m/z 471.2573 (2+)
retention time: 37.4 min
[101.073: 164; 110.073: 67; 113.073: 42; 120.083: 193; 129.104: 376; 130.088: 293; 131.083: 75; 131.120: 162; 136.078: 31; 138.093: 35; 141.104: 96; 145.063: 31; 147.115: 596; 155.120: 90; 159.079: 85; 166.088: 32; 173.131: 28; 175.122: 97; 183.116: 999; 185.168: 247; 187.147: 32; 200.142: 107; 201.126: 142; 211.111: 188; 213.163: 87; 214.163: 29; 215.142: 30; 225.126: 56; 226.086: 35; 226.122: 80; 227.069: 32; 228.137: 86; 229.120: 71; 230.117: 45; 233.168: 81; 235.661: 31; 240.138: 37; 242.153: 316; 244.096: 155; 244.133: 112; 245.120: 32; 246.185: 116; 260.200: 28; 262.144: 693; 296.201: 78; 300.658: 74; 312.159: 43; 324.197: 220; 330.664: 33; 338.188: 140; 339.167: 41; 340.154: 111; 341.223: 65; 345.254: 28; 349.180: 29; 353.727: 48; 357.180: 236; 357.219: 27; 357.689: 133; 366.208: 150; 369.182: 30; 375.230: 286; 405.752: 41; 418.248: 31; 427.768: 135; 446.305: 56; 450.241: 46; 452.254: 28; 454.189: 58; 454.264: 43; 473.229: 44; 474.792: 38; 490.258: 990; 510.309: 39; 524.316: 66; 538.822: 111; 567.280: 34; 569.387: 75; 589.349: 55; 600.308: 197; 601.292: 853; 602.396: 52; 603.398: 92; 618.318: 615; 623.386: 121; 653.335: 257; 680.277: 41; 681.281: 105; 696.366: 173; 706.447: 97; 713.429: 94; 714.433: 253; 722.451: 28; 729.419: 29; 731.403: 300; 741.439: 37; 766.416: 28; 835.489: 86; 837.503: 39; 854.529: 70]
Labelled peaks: y1 +K = 147.115, y2 +D = 262.144, y3 +I = 375.230, y4 +D = 490.258, y5 +Q = 618.318, y6 +L = 731.403, y6(2+) = 366.208, b2 +[-18.0106]-EV = 211.111, b3 +L = 324.197, b4 +Q = 452.254, b5 +D = 567.280, y1-H2O = 129.104, y1-NH3 = 130.088, y2-H2O = 244.133, y2-NH3 = 245.120, y3-H2O = 357.219, y4-NH3 = 473.229, y5-H2O = 600.308, y5-NH3 = 601.292, y5-H2O(2+) = 300.658, y6-NH3(2+) = 357.689, a2 = 183.116, a3 = 296.201, int VL-CO = 185.168, int DI-CO = 201.126, int VL = 213.163, int DI = 229.120, int LQ = 242.153, int QD = 244.096, int VLQ = 341.223, int LQD = 357.180, imm(Q) = 101.073
Proposed peptide: [-18.0106]-EVLQDIDK, more likely than not, 75%; or anything else, less likely, 25%
Measured neutral mass: 940.500 Da

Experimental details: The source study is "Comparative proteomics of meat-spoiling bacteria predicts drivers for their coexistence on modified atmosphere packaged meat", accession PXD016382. Sample details: material: bacterial cells; medium: meat simulation medium; time: exponential growth phase. Cleavage enzyme: trypsin. Instrument: Q Exactive HF-X, HCD.